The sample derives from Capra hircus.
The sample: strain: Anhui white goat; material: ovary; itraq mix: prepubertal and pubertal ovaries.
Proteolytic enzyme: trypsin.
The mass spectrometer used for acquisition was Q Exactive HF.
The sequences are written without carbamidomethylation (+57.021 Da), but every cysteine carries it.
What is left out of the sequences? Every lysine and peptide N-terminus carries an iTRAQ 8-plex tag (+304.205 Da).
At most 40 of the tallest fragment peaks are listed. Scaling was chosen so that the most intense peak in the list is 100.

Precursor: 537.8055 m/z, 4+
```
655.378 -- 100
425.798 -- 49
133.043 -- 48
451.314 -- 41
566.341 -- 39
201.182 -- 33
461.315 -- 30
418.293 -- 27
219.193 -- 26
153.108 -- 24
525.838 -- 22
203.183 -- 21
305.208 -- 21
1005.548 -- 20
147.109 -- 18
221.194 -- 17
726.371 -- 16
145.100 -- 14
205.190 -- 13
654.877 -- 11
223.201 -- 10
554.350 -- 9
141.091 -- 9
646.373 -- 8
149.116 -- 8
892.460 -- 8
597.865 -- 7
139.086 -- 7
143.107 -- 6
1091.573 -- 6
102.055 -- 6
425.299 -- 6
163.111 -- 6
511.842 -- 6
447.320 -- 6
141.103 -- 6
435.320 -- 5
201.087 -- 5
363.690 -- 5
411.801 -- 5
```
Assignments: y1 +K (451.314) | y2 +D (566.341) | y3 +C (726.371) | y3²⁺ (363.690) | b1 +L (418.293) | b2²⁺ +K (425.798) | b3²⁺ +A (461.315) | b4²⁺ +E (525.838) | b5²⁺ +G (554.350) | b6²⁺ +S (597.865) | b7²⁺ +D (655.378) | b7-H2O²⁺ (646.373) | int. AE (201.087) | imm E (102.055) | imm C(cam) (133.043) | tag ion (305.208)
Assignment: LKAEGSDLCDK, 0.99
Modified residues: only the fixed ones; Calculated mass: 2147.2024 Da; Bond coverage: 10 of 10; Measured neutral mass: 2147.193 Da; Order not shown by the fragments: none